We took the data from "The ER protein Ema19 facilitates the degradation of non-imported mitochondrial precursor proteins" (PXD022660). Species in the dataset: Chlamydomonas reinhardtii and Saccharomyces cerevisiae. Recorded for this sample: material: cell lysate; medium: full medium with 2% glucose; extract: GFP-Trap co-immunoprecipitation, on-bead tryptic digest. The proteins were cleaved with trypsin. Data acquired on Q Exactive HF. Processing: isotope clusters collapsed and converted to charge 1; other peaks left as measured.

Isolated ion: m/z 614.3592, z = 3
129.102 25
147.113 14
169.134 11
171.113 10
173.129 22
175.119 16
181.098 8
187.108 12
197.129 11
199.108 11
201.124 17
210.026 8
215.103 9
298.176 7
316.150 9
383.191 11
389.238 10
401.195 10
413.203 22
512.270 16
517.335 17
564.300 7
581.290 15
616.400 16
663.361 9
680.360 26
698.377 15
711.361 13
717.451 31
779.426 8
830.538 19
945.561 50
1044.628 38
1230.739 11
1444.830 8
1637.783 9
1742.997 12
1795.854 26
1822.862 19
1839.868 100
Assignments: {"129.10": "y1-H2O", "147.11": "y1", "169.13": "a2", "171.11": "internal PT-CO", "173.13": "internal TV-CO", "181.10": "internal PT-H2O", "187.11": "internal VS", "197.13": "b2", "199.11": "internal PT", "201.12": "internal TV", "215.10": "internal VD", "298.18": "b3", "316.15": "internal TVD", "389.24": "y3", "413.20": "internal PTVD", "512.27": "b5", "517.34": "y4", "616.40": "y5", "680.36": "b7-H2O", "698.38": "b7", "717.45": "y6", "779.43": "b8-H2O", "830.54": "y7", "945.56": "y8", "1044.63": "y9", "1230.74": "y11", "1444.83": "y13"}
Top candidate: VPTVDVSVVDLTVKLEK
Est. probability: 99%
Elemental formula: C83H145N19O27
Theoretical neutral mass: 1840.0557 Da
Share of listed intensity explained: 64%
Backbone bonds with an ion: 14 of 16
Protein: Glyceraldehyde-3-phosphate dehydrogenase 1 (TDH1, P00360)
Species: Saccharomyces cerevisiae
Precursor neutral mass: 1840.056 Da
Residues whose order the peaks leave open: V1-P2, L15-E16